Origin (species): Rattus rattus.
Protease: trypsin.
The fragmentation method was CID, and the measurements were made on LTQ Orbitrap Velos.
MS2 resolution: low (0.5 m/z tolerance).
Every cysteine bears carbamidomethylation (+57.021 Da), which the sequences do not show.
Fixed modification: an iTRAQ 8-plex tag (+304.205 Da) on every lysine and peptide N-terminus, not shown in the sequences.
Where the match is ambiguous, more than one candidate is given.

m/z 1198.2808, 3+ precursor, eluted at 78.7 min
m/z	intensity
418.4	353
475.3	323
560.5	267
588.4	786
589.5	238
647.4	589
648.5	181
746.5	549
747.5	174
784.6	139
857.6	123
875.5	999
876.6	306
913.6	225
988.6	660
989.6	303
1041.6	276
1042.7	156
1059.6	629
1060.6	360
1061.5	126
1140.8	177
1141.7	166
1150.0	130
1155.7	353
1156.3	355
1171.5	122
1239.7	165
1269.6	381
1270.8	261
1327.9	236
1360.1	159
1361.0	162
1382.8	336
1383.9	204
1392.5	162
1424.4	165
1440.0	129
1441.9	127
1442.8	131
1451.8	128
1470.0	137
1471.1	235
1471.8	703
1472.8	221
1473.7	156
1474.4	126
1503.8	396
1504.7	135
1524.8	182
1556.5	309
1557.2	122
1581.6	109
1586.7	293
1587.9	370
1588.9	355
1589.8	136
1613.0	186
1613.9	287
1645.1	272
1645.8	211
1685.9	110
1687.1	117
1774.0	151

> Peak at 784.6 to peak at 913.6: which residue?
The peaks are 129.0 apart, matching glutamate (E) with residue mass 129.0.

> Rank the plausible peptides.
LGLPVEQVELSM[Oxidation]GM[Oxidation]SVDFQHAIEVGSTNIR
Assignment confidence: secure

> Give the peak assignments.
mz,ion
647.4,y6
746.5,y7
875.5,y8
988.6,y9
1059.6,y10
1471.8,y13
1586.7,y14
1685.9,y15
418.4,b1
475.3,b2
588.4,b3
784.6,b5
913.6,b6
1140.8,b8
1269.6,b9
1382.8,b10
1470.0,b11
1360.1,b22(2+)
1424.4,b23(2+)
1451.8,b11-H2O
560.5,a3
1441.9,a11
1041.6,b7 or y10-H2O
589.5,b3 iso1
648.5,y6 iso1
747.5,y7 iso1
876.6,y8 iso1
989.6,y9 iso1
1060.6,y10 iso1
1383.9,b10 iso1
1472.8,y13 iso1
1687.1,y15 iso1

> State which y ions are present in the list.
y6, y7, y8, y9, y10, y13, y14 and y15.